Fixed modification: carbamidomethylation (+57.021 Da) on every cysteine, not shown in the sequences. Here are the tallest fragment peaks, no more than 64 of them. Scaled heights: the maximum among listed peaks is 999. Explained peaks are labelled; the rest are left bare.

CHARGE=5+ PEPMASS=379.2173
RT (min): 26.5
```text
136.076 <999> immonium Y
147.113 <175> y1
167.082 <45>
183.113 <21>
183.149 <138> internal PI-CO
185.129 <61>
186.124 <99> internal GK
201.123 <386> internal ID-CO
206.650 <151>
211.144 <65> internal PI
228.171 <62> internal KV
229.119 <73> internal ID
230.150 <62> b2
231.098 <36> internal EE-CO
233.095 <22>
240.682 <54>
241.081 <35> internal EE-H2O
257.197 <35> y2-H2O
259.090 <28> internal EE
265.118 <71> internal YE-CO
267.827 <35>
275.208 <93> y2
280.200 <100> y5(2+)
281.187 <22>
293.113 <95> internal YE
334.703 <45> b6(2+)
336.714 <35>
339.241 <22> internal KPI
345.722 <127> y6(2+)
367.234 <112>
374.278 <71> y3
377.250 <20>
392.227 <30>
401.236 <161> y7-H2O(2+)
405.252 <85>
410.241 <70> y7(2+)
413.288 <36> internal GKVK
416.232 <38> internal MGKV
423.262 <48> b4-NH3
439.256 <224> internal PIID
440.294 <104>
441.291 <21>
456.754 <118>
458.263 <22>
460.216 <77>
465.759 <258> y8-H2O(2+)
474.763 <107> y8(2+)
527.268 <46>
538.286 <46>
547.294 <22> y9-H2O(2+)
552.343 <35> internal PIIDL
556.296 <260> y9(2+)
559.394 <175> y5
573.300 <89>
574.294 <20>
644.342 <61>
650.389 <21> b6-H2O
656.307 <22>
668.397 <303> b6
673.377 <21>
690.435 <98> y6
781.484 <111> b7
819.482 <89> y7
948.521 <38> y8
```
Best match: TKPIIDLYEEMGKVKK
Conf.: 0.99
Modifications: none
Precursor error: +0.7 ppm
Explained intensity: 79%
Cleavages seen: 10 of 15
Protein: UMP-CMP kinase (CMPK1, P30085)
Protein positions: 159-174
Protein's organism: Homo sapiens
Measured neutral mass: 1891.050 Da
Stretches of unproven order: T1-K2, P3-D6, G12-K13

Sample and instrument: The sample was sourced from Homo sapiens. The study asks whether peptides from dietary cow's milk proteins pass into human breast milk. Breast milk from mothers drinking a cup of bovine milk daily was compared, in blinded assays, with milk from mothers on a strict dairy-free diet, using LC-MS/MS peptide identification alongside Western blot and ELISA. Experimental condition: material: breast milk. Fragmented by HCD.